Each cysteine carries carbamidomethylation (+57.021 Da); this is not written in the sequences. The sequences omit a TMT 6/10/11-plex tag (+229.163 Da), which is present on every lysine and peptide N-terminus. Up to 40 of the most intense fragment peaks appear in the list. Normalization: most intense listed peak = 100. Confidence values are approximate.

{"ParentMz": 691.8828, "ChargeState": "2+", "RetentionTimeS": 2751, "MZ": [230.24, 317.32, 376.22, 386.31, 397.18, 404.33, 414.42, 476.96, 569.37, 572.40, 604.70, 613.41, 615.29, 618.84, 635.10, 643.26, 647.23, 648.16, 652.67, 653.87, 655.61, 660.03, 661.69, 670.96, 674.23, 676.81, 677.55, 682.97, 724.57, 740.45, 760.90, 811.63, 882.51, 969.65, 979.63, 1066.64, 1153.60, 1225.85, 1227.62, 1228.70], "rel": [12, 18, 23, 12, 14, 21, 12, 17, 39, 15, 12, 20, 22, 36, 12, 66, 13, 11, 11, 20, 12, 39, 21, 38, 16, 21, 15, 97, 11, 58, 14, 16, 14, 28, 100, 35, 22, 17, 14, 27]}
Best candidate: SSPAAPASAPAAR, 99%
Modifications: only the fixed ones; Intensity explained: 50%; Protein match: BCD1 alpha/beta domain-containing protein (PAPYR_5598, A0ABQ8UPJ5); Residues: 382-394; Order taken from the database: P6-A9, P10-R13
Ions assigned:
- y4, 414.42
- y8, 740.45
- y10, 882.51
- y11, 979.63
- y12, 1066.64
- b2, 404.33
- b9, 969.65
- b2-H2O, 386.31
- a2, 376.22
- b1 or y3, 317.32
- y6 or b4, 572.40
- y7 or b5, 643.26
- y9 or b7, 811.63
- precursor-H2O^2+, 682.97

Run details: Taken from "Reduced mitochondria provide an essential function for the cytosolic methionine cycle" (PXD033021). Source species: Paratrimastix pyriformis. Conditions of this sample: material: cells; tmt channels: differential centrifugation subcellular fractions (LOPIT). The protease used was trypsin. MS2 spectra: CID, acquired on Orbitrap Fusion. Fragment tolerance: 0.5 m/z.